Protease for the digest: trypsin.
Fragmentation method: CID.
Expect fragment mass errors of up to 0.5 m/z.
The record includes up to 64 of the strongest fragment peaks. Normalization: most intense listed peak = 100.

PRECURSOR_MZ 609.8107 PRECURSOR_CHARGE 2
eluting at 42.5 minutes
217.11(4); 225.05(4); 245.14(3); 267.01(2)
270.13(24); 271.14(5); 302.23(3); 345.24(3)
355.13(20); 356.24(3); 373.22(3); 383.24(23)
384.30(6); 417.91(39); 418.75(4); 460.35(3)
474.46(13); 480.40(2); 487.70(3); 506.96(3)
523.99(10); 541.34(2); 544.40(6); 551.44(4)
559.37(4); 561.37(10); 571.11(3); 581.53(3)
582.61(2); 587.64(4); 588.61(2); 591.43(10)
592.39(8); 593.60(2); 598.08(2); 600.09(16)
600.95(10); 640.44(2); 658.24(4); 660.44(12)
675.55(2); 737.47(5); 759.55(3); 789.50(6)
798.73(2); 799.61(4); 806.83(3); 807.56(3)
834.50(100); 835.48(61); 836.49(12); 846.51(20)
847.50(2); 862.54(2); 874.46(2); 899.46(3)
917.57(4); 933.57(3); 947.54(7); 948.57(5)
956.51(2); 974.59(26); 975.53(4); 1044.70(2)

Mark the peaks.
460.35 [y4], 561.37 [y5 +T], 660.44 [y6 +V], 789.50 [y7 +E], 846.51 [y8 +G], 917.57 [y9 +A], 974.59 [y10 +G], 245.14 [b2 +ML], 302.23 [b3 +G], 373.22 [b4 +A], 559.37 [b6 +GE], 658.24 [b7 +V], 759.55 [b8 +T], 874.46 [b9 +D], 1044.70 [b11 +AV], 899.46 [y9-H2O], 956.51 [y10-H2O], 355.13 [b4-H2O], 541.34 [b6-H2O], 640.44 [b7-H2O], 217.11 [a2], 847.50 [y8 isotope], 975.53 [y10 isotope]

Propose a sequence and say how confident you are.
{"MLGAGEVTDAVR": 0.99}

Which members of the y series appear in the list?
y4, y5, y6, y7, y8, y9 and y10.